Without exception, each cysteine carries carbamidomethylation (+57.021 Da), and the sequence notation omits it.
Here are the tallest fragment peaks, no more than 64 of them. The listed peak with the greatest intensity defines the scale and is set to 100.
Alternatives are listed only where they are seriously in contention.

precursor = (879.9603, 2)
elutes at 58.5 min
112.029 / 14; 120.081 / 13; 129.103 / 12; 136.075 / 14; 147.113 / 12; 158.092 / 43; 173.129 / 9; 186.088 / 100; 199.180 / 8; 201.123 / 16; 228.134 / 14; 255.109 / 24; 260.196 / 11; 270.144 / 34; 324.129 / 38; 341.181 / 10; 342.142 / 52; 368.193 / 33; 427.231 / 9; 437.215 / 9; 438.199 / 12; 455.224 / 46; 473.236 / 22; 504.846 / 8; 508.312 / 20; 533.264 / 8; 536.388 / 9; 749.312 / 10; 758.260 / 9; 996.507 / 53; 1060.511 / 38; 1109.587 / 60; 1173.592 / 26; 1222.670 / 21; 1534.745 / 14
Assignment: NASSLIIGGGM(ox)AYTFLK
Estimated probability: 90%
Elemental formula: C79H127N19O24S
Calculated mass: 1757.9022 Da
Precursor mass error: +2.2 ppm
Backbone bonds with an ion: 7 of 16
Measured neutral mass: 1757.906 Da
Residues the ladder does not order: N1-A2, S3-L5, G8-Y13, T14-F15
Labelled peaks:
| m/z | ion |
|---|---|
| 120.081 | imm F |
| 129.103 | y(1)-H2O |
| 136.075 | imm Y |
| 147.113 | y(1) |
| 158.092 | a(2) |
| 173.129 | SL-CO internal |
| 186.088 | b(2) |
| 201.123 | SL internal |
| 228.134 | IGG internal |
| 255.109 | b(3)-H2O |
| 260.196 | y(2) |
| 342.142 | b(4)-H2O |
| 455.224 | b(5)-H2O |
| 473.236 | b(5) |
| 508.312 | y(4) |
| 996.507 | y(10)-CH4SO |
| 1060.511 | y(10) |
| 1173.592 | y(11) |

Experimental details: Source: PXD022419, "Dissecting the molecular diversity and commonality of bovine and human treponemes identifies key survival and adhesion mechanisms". Comparative genomics of bovine digital dermatitis treponemes, human treponemes and a bovine gastrointestinal treponeme, supported by shotgun proteomics of the sequenced strains grown in routine culture. Proteomes were used to confirm expression of genes unique to bovine strains, such as the phosphate utilisation cluster and the mannuronic acid sugar pathway. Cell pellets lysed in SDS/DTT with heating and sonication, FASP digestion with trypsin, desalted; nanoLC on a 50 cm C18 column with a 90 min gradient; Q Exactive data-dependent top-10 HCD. Recorded for this sample: organism: Treponema pedis; material: cell pellet. Digest: trypsin. Data were collected on Q Exactive.